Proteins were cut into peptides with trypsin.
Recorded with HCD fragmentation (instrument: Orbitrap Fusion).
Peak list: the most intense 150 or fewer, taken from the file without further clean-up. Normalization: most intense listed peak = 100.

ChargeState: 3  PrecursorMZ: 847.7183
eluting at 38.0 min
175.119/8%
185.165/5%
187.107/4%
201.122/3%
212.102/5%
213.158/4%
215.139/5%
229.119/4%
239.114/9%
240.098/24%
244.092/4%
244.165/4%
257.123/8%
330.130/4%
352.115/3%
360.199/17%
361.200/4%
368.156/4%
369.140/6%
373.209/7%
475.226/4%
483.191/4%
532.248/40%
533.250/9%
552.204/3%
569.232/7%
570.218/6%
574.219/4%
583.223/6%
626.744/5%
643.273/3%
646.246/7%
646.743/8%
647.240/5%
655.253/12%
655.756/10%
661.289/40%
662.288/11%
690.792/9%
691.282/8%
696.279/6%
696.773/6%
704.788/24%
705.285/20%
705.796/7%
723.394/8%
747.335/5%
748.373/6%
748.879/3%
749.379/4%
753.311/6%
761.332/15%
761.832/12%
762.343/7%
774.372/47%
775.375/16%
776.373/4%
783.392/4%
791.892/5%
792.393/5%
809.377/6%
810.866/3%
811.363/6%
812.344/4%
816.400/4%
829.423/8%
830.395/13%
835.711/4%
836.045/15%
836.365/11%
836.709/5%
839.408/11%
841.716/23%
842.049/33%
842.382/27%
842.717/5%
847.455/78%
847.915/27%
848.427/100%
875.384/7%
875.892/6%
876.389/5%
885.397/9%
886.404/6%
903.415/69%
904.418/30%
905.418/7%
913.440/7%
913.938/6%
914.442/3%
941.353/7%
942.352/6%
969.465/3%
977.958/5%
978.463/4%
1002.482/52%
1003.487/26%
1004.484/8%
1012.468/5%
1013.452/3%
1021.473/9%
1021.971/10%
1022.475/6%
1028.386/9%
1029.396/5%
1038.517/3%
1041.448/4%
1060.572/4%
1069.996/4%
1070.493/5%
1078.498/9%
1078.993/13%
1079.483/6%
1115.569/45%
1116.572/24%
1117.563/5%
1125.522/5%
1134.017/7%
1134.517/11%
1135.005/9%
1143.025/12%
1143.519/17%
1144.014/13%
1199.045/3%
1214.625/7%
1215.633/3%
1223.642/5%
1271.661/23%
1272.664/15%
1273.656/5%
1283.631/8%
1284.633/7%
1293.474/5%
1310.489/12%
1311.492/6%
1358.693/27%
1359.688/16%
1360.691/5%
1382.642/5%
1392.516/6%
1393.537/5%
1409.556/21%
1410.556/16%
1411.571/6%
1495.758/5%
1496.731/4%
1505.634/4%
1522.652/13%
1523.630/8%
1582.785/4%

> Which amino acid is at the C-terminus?
Arginine (R).

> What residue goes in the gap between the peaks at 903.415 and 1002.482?
Observed difference: 99.067. Matching residue: valine (V). Residue mass: 99.068.

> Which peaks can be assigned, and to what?
  175.119 y1
  185.165 int(VL-28)
  201.122 int(VE-28)
  213.158 int(VL)
  229.119 int(VE)
  239.114 b2-18
  240.098 b2-17
  244.092 int(EN)
  257.123 b2
  360.199 y3
  361.200 y3 M+1
  368.156 b3-18
  369.140 b3-17
  475.226 y4
  532.248 y5
  533.250 y5 M+1
  569.232 b5-18
  570.218 b5-17
  583.223 b10-18(2+)
  626.744 b11-18(2+)
  643.273 y6-18
  655.253 b12-18(2+)
  655.756 b12-18(2+) M+1
  661.289 y6
  662.288 y6 M+1
  704.788 b13-18(2+)
  705.285 b13-18(2+) M+1
  748.373 y14(2+)
  748.879 y14(2+) M+1
  749.379 y14(2+) M+2
  761.332 b14-18(2+)
  761.832 b14-18(2+) M+1
  762.343 y21(3+)
  774.372 y7
  775.375 y7 M+1
  776.373 y7 M+2
  791.892 y15(2+)
  792.393 y15(2+) M+1
  810.866 b15-18(2+)
  811.363 b15-17(2+)
  841.716 prec-18(3+)
  842.049 prec-18(3+) M+1
  842.382 prec-18(3+) M+2
  842.717 prec-18(3+) M+3
  875.384 b16-18(2+)
  875.892 b16-18(2+) M+1
  876.389 b16-18(2+) M+2
  885.397 y8-18
  886.404 y8-18 M+1
  903.415 y8
  904.418 y8 M+1
  905.418 y8 M+2
  913.440 y17(2+)
  913.938 y17(2+) M+1
  914.442 y17(2+) M+2
  941.353 b8-18
  942.352 b8-18 M+1
  977.958 y18(2+)
  978.463 y18(2+) M+1
  1002.482 y9
  1003.487 y9 M+1
  1004.484 y9 M+2
  1012.468 y19-18(2+)
  1021.473 y19(2+)
  1021.971 y19(2+) M+1
  1022.475 y19(2+) M+2
  1028.386 b9-18
  1029.396 b9-18 M+1
  1069.996 y20-17(2+)
  1070.493 y20-17(2+) M+1
  1078.498 y20(2+)
  1078.993 y20(2+) M+1
  1115.569 y10
  1116.572 y10 M+1
  1134.017 y21-18(2+)
  1134.517 y21-17(2+)
  1143.025 y21(2+)
  1143.519 y21(2+) M+1
  1144.014 y21(2+) M+2
  1214.625 y11
  1215.633 y11 M+1
  1271.661 y12
  1272.664 y12 M+1
  1273.656 y12 M+2
  1310.489 b12-17
  1311.492 b12-17 M+1
  1358.693 y13
  1359.688 y13 M+1
  1360.691 y13 M+2
  1409.556 b13-17
  1410.556 b13-17 M+1
  1411.571 b13-17 M+2
  1495.758 y14
  1522.652 b14-17
  1582.785 y15

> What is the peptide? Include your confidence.
QQENSENESHSGVLVELEGDNAR
How sure: 99%
Also possible: none